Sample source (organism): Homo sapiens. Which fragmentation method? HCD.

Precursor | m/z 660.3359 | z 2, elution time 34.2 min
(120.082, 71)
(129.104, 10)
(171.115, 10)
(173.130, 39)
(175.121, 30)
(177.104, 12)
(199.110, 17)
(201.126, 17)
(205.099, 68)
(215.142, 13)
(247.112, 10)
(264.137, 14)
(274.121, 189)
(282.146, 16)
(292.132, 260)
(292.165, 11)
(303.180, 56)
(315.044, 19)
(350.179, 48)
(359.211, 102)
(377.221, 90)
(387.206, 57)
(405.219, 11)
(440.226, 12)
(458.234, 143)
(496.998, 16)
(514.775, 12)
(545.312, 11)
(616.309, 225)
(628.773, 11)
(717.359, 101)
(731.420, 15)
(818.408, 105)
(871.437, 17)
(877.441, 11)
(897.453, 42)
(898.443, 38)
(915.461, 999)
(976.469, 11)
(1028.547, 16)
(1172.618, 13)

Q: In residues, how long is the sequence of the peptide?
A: It contains 12 residues.

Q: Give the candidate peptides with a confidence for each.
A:
1) FGSLPTTPSEQR (confidence 99%)

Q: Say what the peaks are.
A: {"120.082": "Imm-F", "171.115": "internal-PT-CO", "173.130": "internal-SL-CO", "175.121": "y1", "177.104": "a2", "199.110": "internal-PT", "201.126": "internal-SL", "205.099": "b2", "264.137": "a3", "274.121": "b3-H2O", "292.132": "b3", "303.180": "y2", "350.179": "y6-H2O++", "377.221": "a4", "387.206": "b4-H2O", "405.219": "b4", "458.234": "y8++", "514.775": "y9++", "616.309": "y5", "717.359": "y6", "818.408": "y7", "897.453": "y8-H2O", "898.443": "y8-NH3", "915.461": "y8", "1028.547": "y9"}

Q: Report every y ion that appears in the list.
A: y1, y2, y5, y6, y7, y8 and y9.

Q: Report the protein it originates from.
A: Syntaxin-7 (STX7, O15400), residues 73 to 84.

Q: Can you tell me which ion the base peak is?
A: The peak at m/z 915.461 comes from y8, that is, the last 8 residues (PTTPSEQR), charge 1+.

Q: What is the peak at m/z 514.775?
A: The peak at m/z 514.775 comes from y9++, that is, the last 9 residues (LPTTPSEQR), charge 2+.